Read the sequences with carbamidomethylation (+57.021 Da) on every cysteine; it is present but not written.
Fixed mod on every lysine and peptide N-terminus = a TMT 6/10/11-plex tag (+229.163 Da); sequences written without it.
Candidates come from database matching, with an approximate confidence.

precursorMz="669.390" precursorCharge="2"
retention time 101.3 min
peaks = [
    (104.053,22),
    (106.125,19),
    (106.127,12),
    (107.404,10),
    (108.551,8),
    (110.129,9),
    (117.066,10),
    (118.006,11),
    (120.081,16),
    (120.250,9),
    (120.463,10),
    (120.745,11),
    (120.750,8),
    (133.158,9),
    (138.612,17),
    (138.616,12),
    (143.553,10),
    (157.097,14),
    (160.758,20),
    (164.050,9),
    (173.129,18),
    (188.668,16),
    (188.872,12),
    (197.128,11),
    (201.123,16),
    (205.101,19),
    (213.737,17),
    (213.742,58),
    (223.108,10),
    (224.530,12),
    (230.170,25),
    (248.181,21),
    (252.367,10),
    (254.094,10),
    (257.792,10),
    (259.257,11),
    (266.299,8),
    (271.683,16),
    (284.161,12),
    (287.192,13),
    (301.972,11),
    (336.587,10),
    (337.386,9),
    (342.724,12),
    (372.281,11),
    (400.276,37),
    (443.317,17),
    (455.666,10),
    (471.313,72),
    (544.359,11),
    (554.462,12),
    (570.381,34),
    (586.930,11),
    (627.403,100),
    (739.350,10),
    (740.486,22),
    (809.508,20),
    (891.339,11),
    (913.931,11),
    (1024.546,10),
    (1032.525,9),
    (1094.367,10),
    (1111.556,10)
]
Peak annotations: Imm-M 104.053, Imm-F 120.081, whole tag 230.170, b1+ 287.192, a2+ 372.281, b2+ 400.276, a3+ 443.317, b3+ 471.313, b4+ 570.381, b5+ 627.403, b6+ 740.486, b7-H2O+ 809.508
Proposed peptide: GLAVGISLTMF 98%
Molecular formula: C59[13C]4H105N12[15N]O16S
Monoisotopic mass: 1336.7627 Da
Bond coverage: 6 of 10
From protein: 26S proteasome non-ATPase regulatory subunit 1 (Rpn2, Q9V3P6)
Residues: 562-572
Organism: Drosophila melanogaster
Residues the ladder does not order: S7-F11

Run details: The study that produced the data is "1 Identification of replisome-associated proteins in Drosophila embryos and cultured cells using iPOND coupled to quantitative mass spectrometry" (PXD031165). The origin of the sample is Drosophila melanogaster. Conditions of this sample: material: whole embryos; time: 3-5 h after egg laying (post-MZT); extract: iPOND streptavidin pull-down of EdU-labelled nascent chromatin; multiplexed conditions: EdU pulse and thymidine chase replicates. The peptides come from proteins digested with trypsin. Spectra were acquired by HCD fragmentation.